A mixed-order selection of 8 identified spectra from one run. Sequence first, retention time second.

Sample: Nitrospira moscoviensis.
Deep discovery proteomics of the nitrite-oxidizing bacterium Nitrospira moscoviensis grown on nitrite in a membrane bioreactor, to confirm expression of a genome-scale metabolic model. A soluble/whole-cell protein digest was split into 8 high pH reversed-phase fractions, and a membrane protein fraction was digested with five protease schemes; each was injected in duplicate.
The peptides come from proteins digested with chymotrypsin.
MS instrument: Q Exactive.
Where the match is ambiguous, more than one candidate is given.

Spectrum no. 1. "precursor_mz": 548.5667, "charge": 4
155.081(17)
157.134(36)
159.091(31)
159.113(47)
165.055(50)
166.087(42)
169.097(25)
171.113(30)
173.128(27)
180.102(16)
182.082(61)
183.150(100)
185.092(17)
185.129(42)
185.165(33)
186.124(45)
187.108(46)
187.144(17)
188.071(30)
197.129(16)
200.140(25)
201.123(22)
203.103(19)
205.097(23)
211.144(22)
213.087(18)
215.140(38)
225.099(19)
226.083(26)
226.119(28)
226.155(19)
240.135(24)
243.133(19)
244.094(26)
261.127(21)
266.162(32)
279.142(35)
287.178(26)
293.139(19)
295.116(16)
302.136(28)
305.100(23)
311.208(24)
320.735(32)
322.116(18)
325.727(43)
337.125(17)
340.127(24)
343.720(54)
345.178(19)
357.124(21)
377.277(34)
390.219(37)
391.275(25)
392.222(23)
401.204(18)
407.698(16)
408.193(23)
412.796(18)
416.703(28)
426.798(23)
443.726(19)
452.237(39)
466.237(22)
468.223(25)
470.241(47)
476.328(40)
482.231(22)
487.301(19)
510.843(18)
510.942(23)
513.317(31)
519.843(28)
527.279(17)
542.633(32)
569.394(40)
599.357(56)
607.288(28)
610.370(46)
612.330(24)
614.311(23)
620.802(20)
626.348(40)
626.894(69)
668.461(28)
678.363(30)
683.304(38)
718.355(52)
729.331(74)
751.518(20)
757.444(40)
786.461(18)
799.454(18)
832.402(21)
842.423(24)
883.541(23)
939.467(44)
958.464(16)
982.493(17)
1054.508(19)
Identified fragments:
205.097	y1 +W
390.219	y3 +KG
527.279	y4 +H
614.311	y5 +S
729.331	y6 +D
842.423	y7 +L
939.467	y8 +P
470.241	y8++
1054.508	y9 +D
620.802	y11++ +SV
569.394	b5
668.461	b6 +V
391.275	b7++ +I
426.798	b8++ +A
476.328	b9++ +V
519.843	b10++ +S
626.894	b12++ +VD
325.727	b6-H2O++
510.843	b10-H2O++
302.136	internal SVD
322.116	internal DSH-H2O
340.127	internal DSH
401.204	internal VSVD
468.223	internal DSHK
678.363	internal PLDSHK
159.091	immonium W
Possible peptides:
1. KRGVKVIAVSVDPLDSHKGW (99%)
RT: 22.5 min

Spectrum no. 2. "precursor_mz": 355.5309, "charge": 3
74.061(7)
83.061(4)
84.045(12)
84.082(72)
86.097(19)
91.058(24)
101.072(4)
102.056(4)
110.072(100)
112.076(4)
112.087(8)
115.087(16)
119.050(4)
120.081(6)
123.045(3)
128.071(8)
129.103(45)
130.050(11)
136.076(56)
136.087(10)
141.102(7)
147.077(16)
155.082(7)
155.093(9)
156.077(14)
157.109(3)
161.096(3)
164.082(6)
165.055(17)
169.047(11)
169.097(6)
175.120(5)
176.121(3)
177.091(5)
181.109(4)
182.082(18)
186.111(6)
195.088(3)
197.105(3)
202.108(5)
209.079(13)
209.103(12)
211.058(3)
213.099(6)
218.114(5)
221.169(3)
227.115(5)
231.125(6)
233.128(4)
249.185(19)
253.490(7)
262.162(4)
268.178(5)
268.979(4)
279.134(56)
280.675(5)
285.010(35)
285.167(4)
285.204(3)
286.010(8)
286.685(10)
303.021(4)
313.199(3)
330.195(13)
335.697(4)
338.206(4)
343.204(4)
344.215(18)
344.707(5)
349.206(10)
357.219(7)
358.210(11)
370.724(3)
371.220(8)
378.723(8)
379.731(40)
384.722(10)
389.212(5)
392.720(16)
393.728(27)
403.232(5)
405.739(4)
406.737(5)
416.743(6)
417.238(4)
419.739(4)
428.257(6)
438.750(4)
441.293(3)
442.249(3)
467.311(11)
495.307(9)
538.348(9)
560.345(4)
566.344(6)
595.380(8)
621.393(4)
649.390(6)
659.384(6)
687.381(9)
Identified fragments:
182.082	y1 +Y
279.134	y2 +P
313.199	b3 +VGR
441.293	b4 +K
358.210	b6++ +HH
393.728	b7++ +A
560.345	b5-H2O
280.675	b5-H2O++
349.206	b6-H2O++
384.722	b7-H2O++
129.103	a2
285.204	a3
84.082	immonium K-NH3
110.072	immonium H
112.087	immonium R-NH3
136.076	immonium Y
Possible peptides:
1. VGRKHHAPY (99%)
RT: 3.4 min

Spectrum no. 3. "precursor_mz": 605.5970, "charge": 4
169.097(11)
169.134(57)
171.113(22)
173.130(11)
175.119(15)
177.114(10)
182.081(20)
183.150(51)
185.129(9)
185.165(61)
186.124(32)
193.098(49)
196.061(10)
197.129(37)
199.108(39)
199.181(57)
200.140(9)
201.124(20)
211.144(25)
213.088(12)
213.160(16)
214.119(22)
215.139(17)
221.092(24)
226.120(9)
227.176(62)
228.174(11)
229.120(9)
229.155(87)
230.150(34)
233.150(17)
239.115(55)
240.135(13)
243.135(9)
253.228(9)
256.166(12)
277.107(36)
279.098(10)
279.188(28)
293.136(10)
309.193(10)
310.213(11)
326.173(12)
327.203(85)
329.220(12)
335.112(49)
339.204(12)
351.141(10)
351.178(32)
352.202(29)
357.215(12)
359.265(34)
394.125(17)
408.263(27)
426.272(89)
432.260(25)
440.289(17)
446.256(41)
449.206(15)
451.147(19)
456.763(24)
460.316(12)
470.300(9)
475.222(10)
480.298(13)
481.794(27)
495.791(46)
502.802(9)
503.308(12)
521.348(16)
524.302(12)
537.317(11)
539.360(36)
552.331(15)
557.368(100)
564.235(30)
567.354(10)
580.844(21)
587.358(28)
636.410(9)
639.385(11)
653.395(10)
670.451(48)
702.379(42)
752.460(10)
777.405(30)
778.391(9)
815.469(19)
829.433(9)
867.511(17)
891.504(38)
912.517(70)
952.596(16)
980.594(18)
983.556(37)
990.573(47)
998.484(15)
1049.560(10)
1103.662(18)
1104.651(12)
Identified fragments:
359.265	y3 +KVL
460.316	y4 +T
557.368	y5 +P
279.188	y5++
670.451	y6 +L
239.115	b2 +TH
352.202	b3 +L
480.298	b4 +K
537.317	b5 +G
891.504	b9
446.256	b9++
990.573	b10 +V
495.791	b10++
1103.662	b11 +I
552.331	b11++
580.844	b12++ +G
777.405	b15++ +YDD
213.160	y2-H2O
539.360	y5-H2O
256.166	internal GVV
309.193	internal PTK-H2O
310.213	internal PVL
327.203	internal PTK
329.220	internal TKV
357.215	internal TGVV
394.125	internal YDD
426.272	internal PTKV
440.289	internal LPTK
449.206	internal IGYD
451.147	internal GYDD
567.354	internal PTGVVI
636.410	internal PVLPTK
Possible peptides:
1. THLKGPTGVVIGYDDPVLPTKVL (99%)
RT: 29.2 min

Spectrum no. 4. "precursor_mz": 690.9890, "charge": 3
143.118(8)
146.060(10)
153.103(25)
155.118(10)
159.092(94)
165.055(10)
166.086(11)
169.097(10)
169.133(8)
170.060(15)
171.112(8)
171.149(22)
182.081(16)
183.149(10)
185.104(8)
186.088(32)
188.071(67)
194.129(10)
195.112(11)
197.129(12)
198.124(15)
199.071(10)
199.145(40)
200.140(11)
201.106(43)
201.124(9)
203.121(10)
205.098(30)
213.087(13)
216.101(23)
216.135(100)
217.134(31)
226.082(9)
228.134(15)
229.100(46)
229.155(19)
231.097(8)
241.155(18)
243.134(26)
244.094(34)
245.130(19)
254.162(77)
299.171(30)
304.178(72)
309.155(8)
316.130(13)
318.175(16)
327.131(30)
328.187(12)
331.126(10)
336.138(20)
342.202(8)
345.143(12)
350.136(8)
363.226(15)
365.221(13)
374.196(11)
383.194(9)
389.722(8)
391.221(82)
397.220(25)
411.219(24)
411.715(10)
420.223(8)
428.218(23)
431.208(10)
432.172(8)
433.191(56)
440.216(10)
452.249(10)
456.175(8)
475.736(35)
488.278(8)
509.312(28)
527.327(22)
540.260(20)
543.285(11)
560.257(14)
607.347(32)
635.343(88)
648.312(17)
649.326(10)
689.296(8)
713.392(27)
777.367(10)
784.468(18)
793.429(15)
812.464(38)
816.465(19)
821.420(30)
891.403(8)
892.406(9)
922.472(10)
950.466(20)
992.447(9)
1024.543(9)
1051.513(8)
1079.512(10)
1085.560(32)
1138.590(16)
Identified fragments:
205.098	y1 +W
336.138	y2 +M
433.191	y3 +P
648.312	y5 +SK
777.367	y6 +E
891.403	y7 +N
992.447	y8 +T
254.162	b2 +PR
391.221	b3 +H
488.278	b4 +P
635.343	b5 +F
318.175	b5++
821.420	b6 +W
411.219	b6++
950.466	b7 +E
475.736	b7++
1079.512	b8 +E
540.260	b8++
374.196	b3-NH3
363.226	a3
607.347	a5
793.429	a6
922.472	a7
1051.513	a8
327.131	internal ETN-H2O
331.126	internal NES
345.143	internal ETN
431.208	internal PFW
432.172	internal TNES
689.296	internal PFWEE
159.092	immonium W
892.406	y7 isotope
Possible peptides:
1. PRHPFWEETNESKPMW (99%)
RT: 25.5 min

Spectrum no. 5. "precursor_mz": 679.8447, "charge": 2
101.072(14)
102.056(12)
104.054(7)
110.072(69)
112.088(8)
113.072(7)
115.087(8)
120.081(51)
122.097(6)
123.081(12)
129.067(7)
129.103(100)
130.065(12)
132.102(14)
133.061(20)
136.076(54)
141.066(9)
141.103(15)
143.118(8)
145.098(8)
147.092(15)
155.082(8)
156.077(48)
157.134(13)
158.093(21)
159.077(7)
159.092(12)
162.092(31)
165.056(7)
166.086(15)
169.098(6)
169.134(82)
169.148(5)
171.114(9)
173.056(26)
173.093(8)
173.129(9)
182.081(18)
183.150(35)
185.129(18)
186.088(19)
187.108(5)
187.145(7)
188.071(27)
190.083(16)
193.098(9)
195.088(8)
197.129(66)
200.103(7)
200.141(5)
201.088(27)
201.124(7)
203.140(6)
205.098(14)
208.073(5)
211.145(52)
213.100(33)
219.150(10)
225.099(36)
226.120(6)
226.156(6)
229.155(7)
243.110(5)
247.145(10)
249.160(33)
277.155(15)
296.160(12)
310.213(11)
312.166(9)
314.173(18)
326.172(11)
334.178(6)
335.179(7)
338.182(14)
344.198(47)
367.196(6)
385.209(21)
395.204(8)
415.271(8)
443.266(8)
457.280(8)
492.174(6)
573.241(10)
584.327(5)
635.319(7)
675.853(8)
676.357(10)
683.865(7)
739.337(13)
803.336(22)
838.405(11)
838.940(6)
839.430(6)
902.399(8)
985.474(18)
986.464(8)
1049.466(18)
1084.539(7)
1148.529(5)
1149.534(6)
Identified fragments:
156.077	y1 +H
213.100	y2 +G
312.166	y3 +V
573.241	y5 +NM(+15.99)
803.336	y7 +TE
902.399	y8 +V
1049.466	y9 +F
1148.529	y10 +V
211.145	b2 +IP
310.213	b3 +V
457.280	b4 +F
195.088	y2-H2O
395.204	y4-CH4SO
739.337	y7-CH4SO
838.405	y8-CH4SO
985.474	y9-CH4SO
1084.539	y10-CH4SO
183.150	a2
344.198	internal PVF
443.266	internal PVFV
492.174	internal TENM(+15.99)
102.056	immonium E
104.054	immonium M
110.072	immonium H
120.081	immonium F
1149.534	y10 isotope
Possible peptides:
1. IPVFVTENM(+15.99)VGH (99%)
RT: 23.7 min

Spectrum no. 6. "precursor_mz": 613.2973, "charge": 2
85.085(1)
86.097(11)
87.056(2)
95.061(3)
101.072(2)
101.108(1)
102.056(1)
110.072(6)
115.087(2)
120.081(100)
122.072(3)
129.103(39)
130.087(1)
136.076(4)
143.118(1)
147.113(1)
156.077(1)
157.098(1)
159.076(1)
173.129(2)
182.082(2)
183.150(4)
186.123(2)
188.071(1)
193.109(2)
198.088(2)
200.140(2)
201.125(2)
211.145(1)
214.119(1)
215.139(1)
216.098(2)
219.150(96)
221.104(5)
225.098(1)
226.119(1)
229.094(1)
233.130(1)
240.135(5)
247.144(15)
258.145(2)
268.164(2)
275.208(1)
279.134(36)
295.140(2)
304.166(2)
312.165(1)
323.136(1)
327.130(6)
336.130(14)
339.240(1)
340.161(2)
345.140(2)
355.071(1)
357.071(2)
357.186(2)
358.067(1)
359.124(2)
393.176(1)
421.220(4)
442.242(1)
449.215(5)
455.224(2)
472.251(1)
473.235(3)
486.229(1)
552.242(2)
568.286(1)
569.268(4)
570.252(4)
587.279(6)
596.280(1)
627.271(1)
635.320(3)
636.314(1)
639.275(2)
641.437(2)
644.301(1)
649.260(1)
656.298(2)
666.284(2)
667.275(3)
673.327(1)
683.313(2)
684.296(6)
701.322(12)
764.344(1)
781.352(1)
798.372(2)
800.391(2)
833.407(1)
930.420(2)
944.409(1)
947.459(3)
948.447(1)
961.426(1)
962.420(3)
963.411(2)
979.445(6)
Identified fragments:
182.082	y1 +Y
279.134	y2 +P
393.176	y3 +N
635.320	y5 +KN
764.344	y6 +E
979.445	y9 +GGT
247.144	b2 +FV
304.166	b3 +G
833.407	b8
947.459	b9 +N
961.426	y9-H2O
962.420	y9-NH3
930.420	b9-NH3
219.150	a2
129.103	internal VG-CO
157.098	internal VG
159.076	internal GT
198.088	internal GGT-H2O
214.119	internal VGG
216.098	internal GGT
229.094	internal NN
240.135	internal EK-H2O
258.145	internal EK
345.140	internal GGTE
357.186	internal KNN
473.235	internal TEKN
486.229	internal EKNN
87.056	immonium N
101.108	immonium K
102.056	immonium E
120.081	immonium F
136.076	immonium Y
Possible peptides:
1. FVGGTEKNNPY (99%)
RT: 13.5 min

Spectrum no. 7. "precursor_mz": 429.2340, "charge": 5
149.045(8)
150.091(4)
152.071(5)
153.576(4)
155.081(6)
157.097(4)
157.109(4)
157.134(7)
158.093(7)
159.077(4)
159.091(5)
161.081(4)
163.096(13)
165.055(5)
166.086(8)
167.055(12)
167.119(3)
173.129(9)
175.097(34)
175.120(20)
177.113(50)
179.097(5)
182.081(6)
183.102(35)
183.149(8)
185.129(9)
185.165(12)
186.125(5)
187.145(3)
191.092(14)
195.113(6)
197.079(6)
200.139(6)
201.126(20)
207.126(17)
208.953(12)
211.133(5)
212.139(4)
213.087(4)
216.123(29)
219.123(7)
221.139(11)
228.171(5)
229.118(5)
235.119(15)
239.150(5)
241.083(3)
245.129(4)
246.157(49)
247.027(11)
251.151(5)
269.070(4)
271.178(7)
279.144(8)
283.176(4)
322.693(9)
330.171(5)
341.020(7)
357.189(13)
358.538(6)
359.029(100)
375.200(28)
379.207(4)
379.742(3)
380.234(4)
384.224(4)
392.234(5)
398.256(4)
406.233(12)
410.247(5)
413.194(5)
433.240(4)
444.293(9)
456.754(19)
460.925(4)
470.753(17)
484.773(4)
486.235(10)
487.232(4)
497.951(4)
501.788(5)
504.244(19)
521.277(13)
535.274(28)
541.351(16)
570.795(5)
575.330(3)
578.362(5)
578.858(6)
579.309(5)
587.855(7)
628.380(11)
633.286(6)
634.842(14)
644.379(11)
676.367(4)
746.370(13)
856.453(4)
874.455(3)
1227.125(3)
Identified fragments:
175.120	y1 +R
246.157	y2 +A
375.200	y3 +E
504.244	y4 +E
633.286	y5 +E
746.370	y6 +L
501.788	y8++ +KK
358.538	y9+++ +A
406.233	b7++
470.753	b8++ +E
535.274	b9++ +E
357.189	b9+++
570.795	b10++ +A
634.842	b11++ +K
157.109	y1-H2O
158.093	y1-NH3
179.097	y3-H2O++
486.235	y4-H2O
856.453	y7-H2O
Possible peptides:
1. AGQRRLEEEAKKLEEEAR (99%)
RT: 21.0 min

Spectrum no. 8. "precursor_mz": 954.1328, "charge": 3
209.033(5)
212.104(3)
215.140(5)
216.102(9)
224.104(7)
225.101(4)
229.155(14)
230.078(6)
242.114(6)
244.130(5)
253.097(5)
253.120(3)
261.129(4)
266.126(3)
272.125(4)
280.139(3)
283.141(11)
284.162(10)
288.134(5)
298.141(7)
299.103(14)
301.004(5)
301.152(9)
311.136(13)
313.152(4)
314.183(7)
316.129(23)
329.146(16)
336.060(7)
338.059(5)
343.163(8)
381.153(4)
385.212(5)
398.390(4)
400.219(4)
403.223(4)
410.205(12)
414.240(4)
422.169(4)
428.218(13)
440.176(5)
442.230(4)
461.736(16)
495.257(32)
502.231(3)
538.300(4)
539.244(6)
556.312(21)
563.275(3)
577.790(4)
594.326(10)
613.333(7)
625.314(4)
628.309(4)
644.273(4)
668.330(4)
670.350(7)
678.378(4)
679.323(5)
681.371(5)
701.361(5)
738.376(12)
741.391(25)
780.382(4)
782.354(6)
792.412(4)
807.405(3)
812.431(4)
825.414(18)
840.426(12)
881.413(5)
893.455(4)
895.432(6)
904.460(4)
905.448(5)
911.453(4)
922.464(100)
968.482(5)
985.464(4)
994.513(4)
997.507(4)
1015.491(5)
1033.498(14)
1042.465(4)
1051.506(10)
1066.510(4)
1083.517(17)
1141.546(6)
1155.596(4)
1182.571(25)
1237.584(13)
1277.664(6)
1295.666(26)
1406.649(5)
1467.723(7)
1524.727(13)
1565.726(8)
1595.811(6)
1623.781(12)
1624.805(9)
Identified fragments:
253.120	y2 +AY
495.257	y5 +KGG
594.326	y6 +V
738.376	y8 +GS
825.414	y9 +S
922.464	y10 +P
461.736	y10++
1051.506	y11 +E
1237.584	y12 +W
1565.726	y16
403.223	b4
840.426	b8
968.482	b9 +Q
1083.517	b10 +D
1182.571	b11 +V
1295.666	b12 +I
1467.723	b14 +GN(+0.98)
1524.727	b15 +G
1623.781	b16 +V
905.448	b17++ +W
807.405	y9-H2O
904.460	y10-H2O
1033.498	y11-H2O
284.162	b3-H2O
385.212	b4-H2O
1277.664	b12-H2O
668.330	b13-NH3++
812.431	a8
1595.811	a16
215.140	internal TL
224.104	internal PSG-H2O
230.078	internal GN(+0.98)G
242.114	internal PSG
244.130	internal GSV
266.126	internal HQ
272.125	internal N(+0.98)GV
283.141	internal TQA-H2O
288.134	internal WE-CO
301.152	internal TQA
314.183	internal KGGA
316.129	internal WE
329.146	internal GN(+0.98)GV
343.163	internal QDV
381.153	internal HQD
428.218	internal PSGSV
556.312	internal PSGSVK
Possible peptides:
1. STLTTQAHQDVIGN(+0.98)GVWEPSGSVKGGAY (95%)
RT: 27.1 min